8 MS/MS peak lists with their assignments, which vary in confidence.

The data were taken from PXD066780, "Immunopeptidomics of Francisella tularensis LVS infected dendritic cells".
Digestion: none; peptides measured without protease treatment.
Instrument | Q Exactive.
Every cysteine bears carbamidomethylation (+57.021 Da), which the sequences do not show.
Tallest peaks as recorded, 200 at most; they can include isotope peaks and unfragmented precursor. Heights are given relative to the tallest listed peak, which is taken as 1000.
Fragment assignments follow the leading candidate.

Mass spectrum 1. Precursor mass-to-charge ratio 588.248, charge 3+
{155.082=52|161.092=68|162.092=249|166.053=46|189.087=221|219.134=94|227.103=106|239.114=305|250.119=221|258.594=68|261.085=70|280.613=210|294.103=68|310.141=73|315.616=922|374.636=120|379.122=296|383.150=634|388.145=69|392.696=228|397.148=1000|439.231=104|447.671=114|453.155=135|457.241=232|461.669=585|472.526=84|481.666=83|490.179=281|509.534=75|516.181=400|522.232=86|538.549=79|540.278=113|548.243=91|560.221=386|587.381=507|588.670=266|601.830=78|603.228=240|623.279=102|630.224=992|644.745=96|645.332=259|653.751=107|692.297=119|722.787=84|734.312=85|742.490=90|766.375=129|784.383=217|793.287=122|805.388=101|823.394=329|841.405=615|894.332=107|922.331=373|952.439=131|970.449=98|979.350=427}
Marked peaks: 793.287 -> y8, 922.331 -> y9, 979.350 -> y10, 784.383 -> b9, 841.405 -> b10, 970.449 -> b11, 766.375 -> b9-H2O, 823.394 -> b10-H2O, 952.439 -> b11-H2O
Rank 1: AGEGGVLEAGEEGSAGDEE (0.60)
Precursor neutral mass: 1761.722 Da

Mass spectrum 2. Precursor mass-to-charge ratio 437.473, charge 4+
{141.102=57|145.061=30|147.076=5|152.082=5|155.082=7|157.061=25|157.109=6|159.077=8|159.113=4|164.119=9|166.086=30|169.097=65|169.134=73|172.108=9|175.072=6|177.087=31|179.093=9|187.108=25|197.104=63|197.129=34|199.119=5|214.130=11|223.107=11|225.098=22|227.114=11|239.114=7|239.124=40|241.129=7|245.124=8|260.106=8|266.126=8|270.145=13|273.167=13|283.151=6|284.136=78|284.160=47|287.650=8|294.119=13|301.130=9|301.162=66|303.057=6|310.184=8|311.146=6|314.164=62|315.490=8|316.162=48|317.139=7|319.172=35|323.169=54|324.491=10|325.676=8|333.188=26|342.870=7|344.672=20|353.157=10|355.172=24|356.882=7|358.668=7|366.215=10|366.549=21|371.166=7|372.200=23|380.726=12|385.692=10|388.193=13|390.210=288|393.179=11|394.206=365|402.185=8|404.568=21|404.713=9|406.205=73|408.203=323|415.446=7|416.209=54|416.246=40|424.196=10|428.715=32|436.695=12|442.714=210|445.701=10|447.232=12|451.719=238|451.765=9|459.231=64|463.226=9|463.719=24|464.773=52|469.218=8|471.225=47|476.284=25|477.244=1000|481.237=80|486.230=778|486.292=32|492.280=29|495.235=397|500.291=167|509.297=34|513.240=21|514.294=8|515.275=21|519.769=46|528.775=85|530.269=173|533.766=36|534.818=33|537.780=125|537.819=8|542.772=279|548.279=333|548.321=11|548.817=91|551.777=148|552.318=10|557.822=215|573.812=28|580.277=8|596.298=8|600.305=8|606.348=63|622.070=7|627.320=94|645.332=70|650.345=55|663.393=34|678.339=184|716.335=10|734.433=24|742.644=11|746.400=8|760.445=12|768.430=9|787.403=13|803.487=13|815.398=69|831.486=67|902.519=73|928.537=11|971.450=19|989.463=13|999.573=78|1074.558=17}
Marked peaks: 177.087 -> y2, 333.188 -> y3, 390.210 -> y4, 477.244 -> y5, 239.124 -> y5++, 548.279 -> y6, 645.332 -> y7, 323.169 -> y7++, 260.106 -> b2, 416.209 -> b3, 515.275 -> b4, 678.339 -> b5, 815.398 -> b6, 408.203 -> b6++, 451.719 -> b7++, 989.463 -> b8, 495.235 -> b8++, 551.777 -> b9++, 600.305 -> b10++, 159.077 -> y2-H2O, 316.162 -> y3-NH3, 372.200 -> y4-H2O, 459.231 -> y5-H2O, 530.269 -> y6-H2O, 627.320 -> y7-H2O, 314.164 -> y7-H2O++, 442.714 -> b7-H2O++, 971.450 -> b8-H2O, 486.230 -> b8-H2O++, 542.772 -> b9-H2O++, 650.345 -> a5, 787.403 -> a6, 141.102 -> internal-PA-CO, 145.061 -> internal-SG, 147.076 -> internal-SS-CO, 157.061 -> internal-SS-H2O, 169.097 -> internal-PA, 175.072 -> internal-SS, 197.104 -> internal-HS-CO, 214.130 -> internal-GR, 225.098 -> internal-HS, 283.151 -> internal-SGR-H2O, 301.130 -> internal-YH, 301.162 -> internal-SGR, 317.139 -> internal-CR, 388.193 -> internal-SGRS
Rank 1: VCRVYHSSLPASGRSA (0.99)
Share of listed intensity explained: 65%
Backbone bonds with an ion: 13 of 15
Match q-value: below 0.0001
Precursor neutral mass: 1745.863 Da

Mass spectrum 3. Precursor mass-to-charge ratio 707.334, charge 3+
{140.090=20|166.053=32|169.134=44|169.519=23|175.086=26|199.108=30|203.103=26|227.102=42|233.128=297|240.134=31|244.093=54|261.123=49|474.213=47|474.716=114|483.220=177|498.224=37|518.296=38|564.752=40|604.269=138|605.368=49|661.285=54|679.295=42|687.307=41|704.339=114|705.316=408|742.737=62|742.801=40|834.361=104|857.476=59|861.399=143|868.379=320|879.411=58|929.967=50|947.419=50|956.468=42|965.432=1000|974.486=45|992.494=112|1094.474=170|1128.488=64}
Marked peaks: 604.269 -> y5, 705.316 -> y6, 868.379 -> y7, 965.432 -> y8, 483.220 -> y8++, 1128.488 -> y9, 564.752 -> y9++, 679.295 -> b5, 879.411 -> b7, 992.494 -> b8, 244.093 -> y2-H2O, 687.307 -> y6-H2O, 947.419 -> y8-H2O, 474.213 -> y8-H2O++, 498.224 -> b4-H2O, 661.285 -> b5-H2O, 861.399 -> b7-H2O, 974.486 -> b8-H2O, 233.128 -> internal-YP-CO, 261.123 -> internal-YP, 704.339 -> internal-PYTARD
Rank 1: EEEKYTVIYPYTARDQD (0.90)
Share of listed intensity explained: 77%
Backbone bonds with an ion: 7 of 16
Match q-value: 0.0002
Precursor neutral mass: 2118.980 Da

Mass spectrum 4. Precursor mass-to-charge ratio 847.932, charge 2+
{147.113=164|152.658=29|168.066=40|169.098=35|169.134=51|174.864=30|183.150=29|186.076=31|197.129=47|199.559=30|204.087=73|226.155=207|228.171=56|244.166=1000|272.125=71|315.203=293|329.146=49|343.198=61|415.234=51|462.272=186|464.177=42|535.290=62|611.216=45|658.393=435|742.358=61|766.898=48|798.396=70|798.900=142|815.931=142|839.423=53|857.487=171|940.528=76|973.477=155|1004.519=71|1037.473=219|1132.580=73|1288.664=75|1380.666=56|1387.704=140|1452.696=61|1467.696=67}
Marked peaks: 147.113 -> y1, 244.166 -> y2, 315.203 -> y3, 462.272 -> y4, 658.393 -> y6, 857.487 -> y8, 1004.519 -> y9, 1132.580 -> y10, 1467.696 -> y13, 798.396 -> y14++, 228.171 -> b2, 343.198 -> b3, 1037.473 -> b9, 1380.666 -> b12, 226.155 -> y2-H2O, 940.528 -> y9-CH4SO, 1288.664 -> y12-CH4SO, 973.477 -> b9-CH4SO, 1387.704 -> b13-CH4SO, 815.931 -> prec-CH4SO++, 839.423 -> prec-NH3++, 169.098 -> internal-AP, 169.134 -> internal-PV-CO, 197.129 -> internal-PV, 415.234 -> internal-PVFA, 464.177 -> internal-DGYQ
Rank 1: VKDGYQM[+15.9949]AQPVFAPK (0.99)
Share of listed intensity explained: 83%
Backbone bonds with an ion: 11 of 14
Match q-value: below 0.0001
Precursor neutral mass: 1693.849 Da

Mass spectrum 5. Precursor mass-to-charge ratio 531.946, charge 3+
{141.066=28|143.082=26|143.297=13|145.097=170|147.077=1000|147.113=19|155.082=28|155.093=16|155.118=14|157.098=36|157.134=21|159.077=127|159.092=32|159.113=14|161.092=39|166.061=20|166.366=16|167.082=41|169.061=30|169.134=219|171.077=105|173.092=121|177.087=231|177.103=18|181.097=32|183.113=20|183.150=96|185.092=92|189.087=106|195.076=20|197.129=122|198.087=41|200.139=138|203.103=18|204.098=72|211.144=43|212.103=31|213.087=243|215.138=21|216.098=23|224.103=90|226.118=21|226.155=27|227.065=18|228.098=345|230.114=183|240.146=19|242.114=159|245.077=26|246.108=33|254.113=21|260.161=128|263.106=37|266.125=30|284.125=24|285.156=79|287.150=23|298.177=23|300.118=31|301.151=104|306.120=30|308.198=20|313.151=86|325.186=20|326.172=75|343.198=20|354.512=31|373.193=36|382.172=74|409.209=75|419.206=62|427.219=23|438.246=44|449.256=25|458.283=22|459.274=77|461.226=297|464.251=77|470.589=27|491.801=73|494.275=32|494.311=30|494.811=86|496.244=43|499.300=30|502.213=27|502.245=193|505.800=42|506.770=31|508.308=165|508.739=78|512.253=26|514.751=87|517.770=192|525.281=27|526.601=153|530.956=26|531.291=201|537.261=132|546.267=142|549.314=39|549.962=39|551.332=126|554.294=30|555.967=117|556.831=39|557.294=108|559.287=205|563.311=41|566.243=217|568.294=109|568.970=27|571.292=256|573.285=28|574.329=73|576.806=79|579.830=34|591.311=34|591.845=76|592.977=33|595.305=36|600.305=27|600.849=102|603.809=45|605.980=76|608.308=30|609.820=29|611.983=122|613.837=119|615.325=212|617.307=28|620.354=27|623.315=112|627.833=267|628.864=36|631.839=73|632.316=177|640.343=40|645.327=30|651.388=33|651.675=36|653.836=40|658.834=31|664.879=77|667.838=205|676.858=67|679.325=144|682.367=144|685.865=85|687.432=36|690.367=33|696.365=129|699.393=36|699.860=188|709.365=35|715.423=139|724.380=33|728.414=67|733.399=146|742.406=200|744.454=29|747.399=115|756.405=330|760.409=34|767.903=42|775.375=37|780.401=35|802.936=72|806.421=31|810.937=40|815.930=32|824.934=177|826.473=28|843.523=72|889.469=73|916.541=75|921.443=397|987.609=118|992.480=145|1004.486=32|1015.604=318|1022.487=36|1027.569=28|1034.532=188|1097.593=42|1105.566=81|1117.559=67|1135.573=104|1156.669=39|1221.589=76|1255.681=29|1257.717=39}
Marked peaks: 147.077 -> y1, 260.161 -> y2, 709.365 -> b6, 806.421 -> b7, 921.443 -> b8, 461.226 -> b8++, 1034.532 -> b9, 517.770 -> b9++, 1135.573 -> b10, 568.294 -> b10++, 632.316 -> b11++, 667.838 -> b12++, 724.380 -> b13++, 1117.559 -> b10-H2O, 559.287 -> b10-H2O++, 623.315 -> b11-H2O++, 658.834 -> b12-H2O++, 300.118 -> internal-SPD, 301.151 -> internal-TQA, 325.186 -> internal-ITQ-H2O, 326.172 -> internal-PDI, 343.198 -> internal-ITQ, 427.219 -> internal-PDIT
Rank 1: KRSYSSPDITQALQ (0.90)
Share of listed intensity explained: 22%
Backbone bonds with an ion: 8 of 13
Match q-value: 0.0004
Precursor neutral mass: 1592.816 Da

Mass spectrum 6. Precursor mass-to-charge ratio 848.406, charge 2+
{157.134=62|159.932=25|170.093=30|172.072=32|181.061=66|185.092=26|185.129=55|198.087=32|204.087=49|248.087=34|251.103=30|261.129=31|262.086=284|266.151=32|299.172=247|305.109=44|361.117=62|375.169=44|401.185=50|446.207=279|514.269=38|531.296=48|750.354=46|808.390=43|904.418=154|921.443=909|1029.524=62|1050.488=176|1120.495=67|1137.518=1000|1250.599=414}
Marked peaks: 248.087 -> y2, 305.109 -> y3, 921.443 -> y8, 1050.488 -> y9, 1137.518 -> y10, 1250.599 -> y11, 185.129 -> b2, 299.172 -> b3, 446.207 -> b4, 904.418 -> y8-NH3, 1120.495 -> y10-NH3, 157.134 -> a2, 172.072 -> internal-GN, 251.103 -> internal-SY, 261.129 -> internal-M[+15.9949]I, 262.086 -> internal-NM[+15.9949], 375.169 -> internal-NM[+15.9949]I
Rank 1: LANM[+15.9949]ISEPRISYGND (0.99)
Share of listed intensity explained: 86%
Backbone bonds with an ion: 8 of 14
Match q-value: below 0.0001
Precursor neutral mass: 1694.797 Da

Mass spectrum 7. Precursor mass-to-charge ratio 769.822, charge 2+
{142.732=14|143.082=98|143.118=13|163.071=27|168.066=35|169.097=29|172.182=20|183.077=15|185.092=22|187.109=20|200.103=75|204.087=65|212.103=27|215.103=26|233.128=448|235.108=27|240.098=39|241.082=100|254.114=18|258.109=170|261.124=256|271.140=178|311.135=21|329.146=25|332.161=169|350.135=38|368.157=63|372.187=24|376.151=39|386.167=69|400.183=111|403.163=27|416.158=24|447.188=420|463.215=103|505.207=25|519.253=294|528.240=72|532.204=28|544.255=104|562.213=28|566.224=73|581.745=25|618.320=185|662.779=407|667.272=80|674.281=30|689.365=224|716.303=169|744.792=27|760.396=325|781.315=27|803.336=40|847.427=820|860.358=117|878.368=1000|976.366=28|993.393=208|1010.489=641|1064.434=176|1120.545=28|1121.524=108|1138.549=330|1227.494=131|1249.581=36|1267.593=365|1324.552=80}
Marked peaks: 566.224 -> y5, 667.272 -> y6, 781.315 -> y7, 878.368 -> y8, 993.393 -> y9, 1064.434 -> y10, 1227.494 -> y11, 1324.552 -> y12, 662.779 -> y12++, 215.103 -> b2, 860.358 -> y8-H2O, 976.366 -> y9-NH3, 528.240 -> b5-H2O, 187.109 -> a2, 332.161 -> internal-PYA, 350.135 -> internal-YAD, 376.151 -> internal-DPY, 447.188 -> internal-DPYA
Rank 1: VDPYADPNTCKGDS (0.99)
Share of listed intensity explained: 34%
Backbone bonds with an ion: 8 of 13
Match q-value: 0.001
Precursor neutral mass: 1537.629 Da

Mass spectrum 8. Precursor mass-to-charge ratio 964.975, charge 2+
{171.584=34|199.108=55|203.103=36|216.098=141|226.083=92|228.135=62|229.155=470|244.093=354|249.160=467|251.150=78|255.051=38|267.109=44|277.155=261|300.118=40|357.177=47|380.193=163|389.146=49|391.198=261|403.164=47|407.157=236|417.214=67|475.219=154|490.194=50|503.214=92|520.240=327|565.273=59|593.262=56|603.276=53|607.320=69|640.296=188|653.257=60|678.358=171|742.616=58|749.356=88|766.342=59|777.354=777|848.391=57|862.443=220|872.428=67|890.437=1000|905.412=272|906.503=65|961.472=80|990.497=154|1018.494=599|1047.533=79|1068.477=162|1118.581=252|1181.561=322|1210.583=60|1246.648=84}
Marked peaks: 229.155 -> y2, 906.503 -> y9, 1118.581 -> y11, 1246.648 -> y13, 277.155 -> b2, 391.198 -> b3, 520.240 -> b4, 503.214 -> b4-NH3, 249.160 -> a2, 228.135 -> internal-GGL, 244.093 -> internal-DAG, 357.177 -> internal-LNE, 380.193 -> internal-LEH, 389.146 -> internal-NEY-H2O, 407.157 -> internal-NEY
Rank 1: YLNEYGAPDAGGLEHIPL (0.90)
Share of listed intensity explained: 36%
Backbone bonds with an ion: 7 of 17
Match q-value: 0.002
Precursor neutral mass: 1927.935 Da